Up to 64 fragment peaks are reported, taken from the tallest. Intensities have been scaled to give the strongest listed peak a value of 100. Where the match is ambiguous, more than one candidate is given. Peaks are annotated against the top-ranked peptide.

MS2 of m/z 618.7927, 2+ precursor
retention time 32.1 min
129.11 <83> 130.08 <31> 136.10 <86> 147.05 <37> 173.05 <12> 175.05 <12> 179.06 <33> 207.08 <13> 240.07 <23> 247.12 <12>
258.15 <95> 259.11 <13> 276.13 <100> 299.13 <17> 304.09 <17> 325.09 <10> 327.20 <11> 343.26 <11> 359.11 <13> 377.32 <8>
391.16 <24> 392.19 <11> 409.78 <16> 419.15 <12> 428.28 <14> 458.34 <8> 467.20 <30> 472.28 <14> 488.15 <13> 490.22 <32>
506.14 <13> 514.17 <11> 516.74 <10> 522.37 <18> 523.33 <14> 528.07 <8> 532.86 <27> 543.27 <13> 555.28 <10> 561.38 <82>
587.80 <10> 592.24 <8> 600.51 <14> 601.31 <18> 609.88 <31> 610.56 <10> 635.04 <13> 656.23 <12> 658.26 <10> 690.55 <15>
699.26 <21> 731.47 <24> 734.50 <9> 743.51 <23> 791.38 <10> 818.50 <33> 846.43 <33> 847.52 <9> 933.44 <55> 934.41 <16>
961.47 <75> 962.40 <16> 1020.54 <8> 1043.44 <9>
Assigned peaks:
276.13  y2 or a3
258.15  y2-H2O
129.11  y1-H2O
561.38  y10++
961.47  b9
933.44  y8
147.05  y1
818.50  y7
846.43  b8
490.22  y4
609.88  p-H2O++
467.20  y8++
532.86  y9++
731.47  y6
391.16  y3
601.31  y5-NH3 or b6-H2O
304.09  b3
409.78  y7++
962.40  b9 M+1
934.41  y8 M+1
506.14  b5
488.15  b5-H2O
173.05  b2
419.15  b4
847.52  b8 M+1
Shortlist: {"DGMDSLKVDEK": "almost certain, 99%"}
Modifications: none; Molecular formula: C50H85N13O21S; Mass error: +0.4 ppm; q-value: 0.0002; Order not shown by the fragments: L6-K7

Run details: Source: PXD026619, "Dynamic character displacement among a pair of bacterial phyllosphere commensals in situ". Species in the dataset: Rhizobium sp. Leaf68 and Sphingomonas sp. Leaf257. Two leaf commensal bacteria, Sphingomonas Leaf257 and Rhizobium Leaf68, were recovered from Arabidopsis phyllosphere after mono- or co-colonization and their proteomes compared. Growth on agar served as a reference to in planta conditions. The aim was to test whether co-occurrence shifts proteome allocation. Digest: trypsin. These are HCD spectra acquired on Orbitrap Fusion. Fragment tolerance: 0.5 m/z.